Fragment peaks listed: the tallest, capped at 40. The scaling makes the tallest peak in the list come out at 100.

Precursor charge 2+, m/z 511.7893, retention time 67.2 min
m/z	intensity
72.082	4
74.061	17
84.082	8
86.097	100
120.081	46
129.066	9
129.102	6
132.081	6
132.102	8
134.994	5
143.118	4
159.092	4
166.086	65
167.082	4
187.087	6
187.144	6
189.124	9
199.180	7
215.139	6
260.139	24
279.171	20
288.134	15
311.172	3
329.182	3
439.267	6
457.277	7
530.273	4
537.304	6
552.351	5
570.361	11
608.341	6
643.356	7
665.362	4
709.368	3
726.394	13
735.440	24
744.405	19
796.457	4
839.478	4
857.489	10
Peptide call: TWKNLTLF
Conf.: 99%
Chemical formula: C50H75N11O12
Precursor error: +4.3 ppm
Explained intensity: 78%
Cleavages seen: 5 of 7
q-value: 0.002
Residues whose order the peaks leave open: T1-W2, K3-N4
Peak labels:
72.082	4	unknown
74.061	17	a1
84.082	8	K-NH3 immonium
86.097	100	L/I immonium
120.081	46	F immonium
129.066	9	unknown
129.102	6	unknown
132.081	6	unknown
132.102	8	unknown
134.994	5	unknown
143.118	4	unknown
159.092	4	W immonium
166.086	65	y1
167.082	4	unknown
187.087	6	unknown
187.144	6	LT-CO internal
189.124	9	unknown
199.180	7	unknown
215.139	6	LT internal
260.139	24	a2
279.171	20	y2
288.134	15	b2
311.172	3	NLT-H2O internal
329.182	3	NLT internal
439.267	6	unknown
457.277	7	KNLT internal
530.273	4	b4
537.304	6	unknown
552.351	5	unknown
570.361	11	unknown
608.341	6	unknown
643.356	7	b5
665.362	4	unknown
709.368	3	unknown
726.394	13	b6-H2O
735.440	24	y6
744.405	19	b6
796.457	4	unknown
839.478	4	b7-H2O
857.489	10	b7

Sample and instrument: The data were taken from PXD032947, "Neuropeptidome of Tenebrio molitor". The specimen is from Tenebrio molitor. Sample preparation did not include digestion with a protease. Which instrument? Q Exactive.